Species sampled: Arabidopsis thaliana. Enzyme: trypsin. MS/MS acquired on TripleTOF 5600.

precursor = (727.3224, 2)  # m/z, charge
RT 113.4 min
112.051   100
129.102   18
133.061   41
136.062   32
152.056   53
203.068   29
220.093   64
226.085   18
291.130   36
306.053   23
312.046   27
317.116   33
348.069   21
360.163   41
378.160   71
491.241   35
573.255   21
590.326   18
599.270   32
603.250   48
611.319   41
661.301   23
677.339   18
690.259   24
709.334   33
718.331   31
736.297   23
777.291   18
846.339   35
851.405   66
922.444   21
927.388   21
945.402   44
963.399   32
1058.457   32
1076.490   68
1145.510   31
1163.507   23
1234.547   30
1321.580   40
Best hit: NSDQSASSSVLSASN
Reliability: 0.99
Modified residues: none
Elemental formula: C55H92N18O28
Intensity explained: 57%
Cleavages seen: 10 of 14
Observed mass: 1452.630 Da
Termini: one end was not made by the enzyme
Order not fixed by the main ion series: N1-S5
Fragment annotation: 133.061 = y(1) +N, 220.093 = y(2) +S, 291.130 = y(3) +A, 378.160 = y(4) +S, 491.241 = y(5) +L, 590.326 = y(6) +V, 677.339 = y(7) +S, 851.405 = y(9) +SS, 922.444 = y(10) +A, 690.259 = b(7), 777.291 = b(8) +S, 963.399 = b(10) +SV, 1076.490 = b(11) +L, 1163.507 = b(12) +S, 1234.547 = b(13) +A, 1321.580 = b(14) +S, 203.068 = y(2)-NH3, 846.339 = b(9)-H2O, 945.402 = b(10)-H2O, 1058.457 = b(11)-H2O, 1145.510 = b(12)-H2O, 718.331 = parent-H2O 2+